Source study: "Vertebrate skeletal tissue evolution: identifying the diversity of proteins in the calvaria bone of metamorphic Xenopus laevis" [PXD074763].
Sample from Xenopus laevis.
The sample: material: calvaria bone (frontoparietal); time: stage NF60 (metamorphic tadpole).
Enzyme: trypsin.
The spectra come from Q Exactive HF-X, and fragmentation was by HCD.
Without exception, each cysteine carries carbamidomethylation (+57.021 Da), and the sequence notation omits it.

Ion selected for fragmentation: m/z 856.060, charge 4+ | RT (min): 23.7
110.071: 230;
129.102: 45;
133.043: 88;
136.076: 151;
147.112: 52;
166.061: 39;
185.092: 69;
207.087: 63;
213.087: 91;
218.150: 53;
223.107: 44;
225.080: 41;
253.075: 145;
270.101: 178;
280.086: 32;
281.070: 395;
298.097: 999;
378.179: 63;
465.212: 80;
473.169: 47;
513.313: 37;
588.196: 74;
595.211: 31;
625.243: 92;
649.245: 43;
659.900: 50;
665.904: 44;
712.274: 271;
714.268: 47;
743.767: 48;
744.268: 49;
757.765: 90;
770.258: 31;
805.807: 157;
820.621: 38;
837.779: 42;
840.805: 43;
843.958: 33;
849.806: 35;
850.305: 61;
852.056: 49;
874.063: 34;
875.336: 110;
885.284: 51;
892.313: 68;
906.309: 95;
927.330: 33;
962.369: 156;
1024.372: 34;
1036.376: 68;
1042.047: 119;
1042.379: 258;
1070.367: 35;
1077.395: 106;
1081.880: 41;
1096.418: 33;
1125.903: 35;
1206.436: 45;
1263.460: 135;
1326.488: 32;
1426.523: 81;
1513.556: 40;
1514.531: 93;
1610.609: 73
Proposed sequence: CHPDMEDGCQHFCHPSYGEDSYSCSCAK
Confidence in the match: 99%
Alternatives: none
Bond coverage: 20 of 27; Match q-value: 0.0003; From protein: Vitamin K-dependent protein Z (proz.L, A0A1L8HH14); Species: Xenopus laevis; Residues whose order the peaks leave open: C1-H2, P3-E6, G8-Q10, H11-F12
Identified fragments:
110.071: 230 imm. H;
129.102: 45 y(1)-H2O;
133.043: 88 a(1);
136.076: 151 imm. Y;
147.112: 52 y(1);
166.061: 39 ?;
185.092: 69 int. PS;
207.087: 63 ?;
213.087: 91 int. PD;
218.150: 53 y(2);
223.107: 44 ?;
225.080: 41 ?;
253.075: 145 ?;
270.101: 178 a(2);
280.086: 32 b(2)-H2O;
281.070: 395 ?;
298.097: 999 b(2);
378.179: 63 y(3);
465.212: 80 y(4);
473.169: 47 int. PDME;
513.313: 37 ?;
588.196: 74 int. PDMED;
595.211: 31 y(10)-NH3^2+;
625.243: 92 y(5);
649.245: 43 int. PSYGED;
659.900: 50 ?;
665.904: 44 b(16)^3+;
712.274: 271 y(6);
714.268: 47 ?;
743.767: 48 ?;
744.268: 49 ?;
757.765: 90 b(12)^2+;
770.258: 31 b(6);
805.807: 157 y(14)^2+;
820.621: 38 b(20)^3+;
837.779: 42 b(13)^2+;
840.805: 43 ?;
843.958: 33 ?;
849.806: 35 ?;
850.305: 61 ?;
852.056: 49 ?;
874.063: 34 ?;
875.336: 110 y(7);
885.284: 51 b(7);
892.313: 68 ?;
906.309: 95 b(14)^2+;
927.330: 33 ?;
962.369: 156 y(8);
1024.372: 34 ?;
1036.376: 68 ?;
1042.047: 119 y(26)^3+;
1042.379: 258 y(26)^3+ isotope;
1070.367: 35 ?;
1077.395: 106 y(9);
1081.880: 41 ?;
1096.418: 33 y(18)^2+;
1125.903: 35 ?;
1206.436: 45 y(10);
1263.460: 135 y(11);
1326.488: 32 y(22)^2+;
1426.523: 81 y(12);
1513.556: 40 y(13);
1514.531: 93 b(12);
1610.609: 73 y(14)